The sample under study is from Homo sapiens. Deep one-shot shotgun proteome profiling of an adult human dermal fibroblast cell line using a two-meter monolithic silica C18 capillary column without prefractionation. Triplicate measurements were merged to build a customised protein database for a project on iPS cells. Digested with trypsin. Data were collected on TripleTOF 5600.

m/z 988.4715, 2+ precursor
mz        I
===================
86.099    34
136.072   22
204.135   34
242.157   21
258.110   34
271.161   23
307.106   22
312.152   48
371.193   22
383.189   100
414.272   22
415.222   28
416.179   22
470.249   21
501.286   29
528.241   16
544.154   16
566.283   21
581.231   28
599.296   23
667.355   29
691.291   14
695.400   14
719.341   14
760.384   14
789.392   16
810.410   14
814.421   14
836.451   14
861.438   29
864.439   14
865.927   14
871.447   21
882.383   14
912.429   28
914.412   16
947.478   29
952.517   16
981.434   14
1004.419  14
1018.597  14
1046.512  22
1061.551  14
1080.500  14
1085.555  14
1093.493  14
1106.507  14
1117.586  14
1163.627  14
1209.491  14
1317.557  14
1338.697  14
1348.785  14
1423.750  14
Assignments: {"y2": 204.135, "y4": 414.272, "y7": 789.392, "y9": 1046.512, "b3": 312.152, "b4": 383.189, "Imm-L/I": 86.099}
Suggested sequence: [-17.0265]-QSLAESLFAWAC[+57.0215]QSPLGK [fairly confident, 90%]
Modified residues: cyclisation to pyroglutamate on the N-terminus and carbamidomethylation on C12 | Monoisotopic mass: 1974.9509 Da | Error: -11.4 ppm | Matched intensity: 24% | Bonds covered: 6 of 17 | Organism: Homo sapiens | Observed mass: 1974.928 Da | Residues the ladder does not order: Q1-L3, E5-A9, W10-A11, C12-S14, P15-L16, G17-K18